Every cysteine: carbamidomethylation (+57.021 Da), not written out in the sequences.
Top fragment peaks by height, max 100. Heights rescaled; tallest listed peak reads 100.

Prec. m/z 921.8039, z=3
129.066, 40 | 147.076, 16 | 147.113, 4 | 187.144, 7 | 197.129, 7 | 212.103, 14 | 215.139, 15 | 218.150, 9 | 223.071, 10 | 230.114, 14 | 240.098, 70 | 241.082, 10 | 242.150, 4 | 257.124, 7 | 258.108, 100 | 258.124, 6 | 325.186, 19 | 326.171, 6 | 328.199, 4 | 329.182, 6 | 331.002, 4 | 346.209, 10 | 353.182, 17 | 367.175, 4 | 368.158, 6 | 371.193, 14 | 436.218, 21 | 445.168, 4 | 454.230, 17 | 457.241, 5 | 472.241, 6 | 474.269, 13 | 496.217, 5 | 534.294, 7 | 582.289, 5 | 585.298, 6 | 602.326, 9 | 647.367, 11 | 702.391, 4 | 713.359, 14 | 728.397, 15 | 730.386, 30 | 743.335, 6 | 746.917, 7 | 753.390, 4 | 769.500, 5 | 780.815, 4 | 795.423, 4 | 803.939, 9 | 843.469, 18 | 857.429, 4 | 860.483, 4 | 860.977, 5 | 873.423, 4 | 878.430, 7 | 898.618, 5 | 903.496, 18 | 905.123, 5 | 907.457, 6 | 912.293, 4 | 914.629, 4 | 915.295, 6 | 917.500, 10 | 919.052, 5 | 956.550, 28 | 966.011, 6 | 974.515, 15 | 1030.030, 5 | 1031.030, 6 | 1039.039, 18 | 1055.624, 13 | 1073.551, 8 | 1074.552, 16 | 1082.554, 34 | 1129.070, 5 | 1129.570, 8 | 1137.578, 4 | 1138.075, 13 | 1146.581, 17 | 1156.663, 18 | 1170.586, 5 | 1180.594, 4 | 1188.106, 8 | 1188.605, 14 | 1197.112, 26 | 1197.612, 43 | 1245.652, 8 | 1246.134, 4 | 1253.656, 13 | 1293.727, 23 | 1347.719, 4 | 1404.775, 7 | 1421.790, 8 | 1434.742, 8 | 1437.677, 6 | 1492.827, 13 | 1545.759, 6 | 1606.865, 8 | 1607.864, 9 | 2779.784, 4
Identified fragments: 147.113 y1 +K, 218.150 y2 +A, 346.209 y3 +Q, 474.269 y4 +Q, 602.326 y5 +Q, 730.386 y6 +Q, 843.469 y7 +I, 956.550 y8 +L, 1055.624 y9 +V, 1156.663 y10 +T, 1293.727 y11 +H, 647.367 y11^2, 1421.790 y12 +Q, 1492.827 y13 +A, 746.917 y13^2, 1606.865 y14 +N, 803.939 y14^2, 860.483 y15^2 +L, 917.500 y16^2 +N, 974.515 y17^2 +N, 1039.039 y18^2 +E, 1082.554 y19^2 +S, 1146.581 y20^2 +Q, 1197.112 y21^2 +T, 1253.656 y22^2 +I, 258.108 b2 +EQ, 371.193 b3 +I, 472.241 b4 +T, 328.199 y3-H2O, 329.182 y3-NH3, 457.241 y4-NH3, 585.298 y5-NH3, 713.359 y6-NH3, 1404.775 y12-NH3, 702.391 y12-H2O^2, 795.423 y14-NH3^2, 966.011 y17-NH3^2, 1030.030 y18-H2O^2, 1073.551 y19-H2O^2, 1137.578 y20-H2O^2, 1138.075 y20-NH3^2, 1188.106 y21-H2O^2, 1188.605 y21-NH3^2, 240.098 b2-H2O, 241.082 b2-NH3, 353.182 b3-H2O, 454.230 b4-H2O, 582.289 b5-H2O, 230.114 a2, 187.144 int(IT-CO), 197.129 int(IT-H2O), 215.139 int(IT), 242.150 int(QI), 257.124 int(QQ), 367.175 int(QHT), 445.168 int(SENN), 860.977 y15^2 M+1, 1197.612 y21^2 M+1, 1607.864 y14 M+1
Peptide: EQITQSENNLNAQHTVLIQQQQAK
Certainty: firm, 99%
Formula: C115H191N37O42
Error: -1.8 ppm
Explained intensity: 71%
Bond coverage: 22 of 23

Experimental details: organism=Trichoplusia ni. Experimental condition: strain: High Five cells; material: purified recombinant human UBR4/KCMF1/CALM1 complex with copurified insect proteins; extract: HisTrap affinity and size-exclusion purification. Peptides were generated by digestion with trypsin. Fragmentation: HCD; instrument: Orbitrap Exploris 480.